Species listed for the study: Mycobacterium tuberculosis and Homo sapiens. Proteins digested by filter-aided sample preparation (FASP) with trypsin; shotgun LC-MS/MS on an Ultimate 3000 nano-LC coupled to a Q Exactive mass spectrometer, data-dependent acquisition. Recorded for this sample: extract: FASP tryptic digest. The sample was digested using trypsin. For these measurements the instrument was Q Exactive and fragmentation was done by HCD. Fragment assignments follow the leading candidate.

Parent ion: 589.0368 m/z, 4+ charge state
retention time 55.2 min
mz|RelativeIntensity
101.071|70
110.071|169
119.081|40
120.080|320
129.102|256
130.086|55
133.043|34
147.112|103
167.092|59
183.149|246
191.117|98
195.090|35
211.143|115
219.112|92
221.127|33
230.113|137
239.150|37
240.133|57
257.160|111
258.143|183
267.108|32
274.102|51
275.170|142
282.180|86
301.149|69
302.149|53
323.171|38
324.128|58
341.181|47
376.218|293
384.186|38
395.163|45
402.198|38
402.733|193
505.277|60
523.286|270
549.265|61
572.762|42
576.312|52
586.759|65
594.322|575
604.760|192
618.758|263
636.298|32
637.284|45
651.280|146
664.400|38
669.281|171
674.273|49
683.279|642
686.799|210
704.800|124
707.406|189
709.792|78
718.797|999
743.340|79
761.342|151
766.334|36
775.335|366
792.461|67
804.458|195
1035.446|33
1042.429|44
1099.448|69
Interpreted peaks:
m/z 147.11: y1 +K
m/z 275.17: y2 +Q
m/z 376.22: y3 +T
m/z 523.29: y4 +F
m/z 594.32: y5 +A
m/z 707.41: y6 +L
m/z 804.46: y7 +P
m/z 402.73: y7++
m/z 301.15: b3 +KGD
m/z 402.20: b4 +T
m/z 549.27: b5 +F
m/z 636.30: b6 +S
m/z 1042.43: b9 +C[Carbamidomethyl]M[Oxidation]V
m/z 1099.45: b10 +G
m/z 618.76: b11++ +H
m/z 683.28: b12++ +E
m/z 718.80: b13++ +A
m/z 775.34: b14++ +L
m/z 129.10: y1-H2O
m/z 130.09: y1-NH3
m/z 257.16: y2-H2O
m/z 258.14: y2-NH3
m/z 505.28: y4-H2O
m/z 576.31: y5-H2O
m/z 384.19: b4-H2O
m/z 1035.45: b10-CH4SO
m/z 674.27: b12-H2O++
m/z 709.79: b13-H2O++
m/z 766.33: b14-H2O++
m/z 183.15: int. LP-CO
m/z 191.12: int. AF-CO
m/z 211.14: int. LP
m/z 219.11: int. AF
m/z 230.11: int. TQ
m/z 267.11: int. HE
m/z 274.10: int. GDT
m/z 282.18: int. ALP
m/z 324.13: int. GHE
m/z 395.16: int. GHEA
m/z 101.07: imm Q
m/z 110.07: imm H
m/z 120.08: imm F
m/z 133.04: imm C(cam)
Interpretation: KGDTFSC[Carbamidomethyl]M[Oxidation]VGHEALPLAFTQK, high
Elemental formula: C103H161N27O32S2 | Theoretical neutral mass: 2352.1242 Da | Cleavages seen: 16 of 20 | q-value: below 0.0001 | Residues the ladder does not order: K1-D3, C7-V9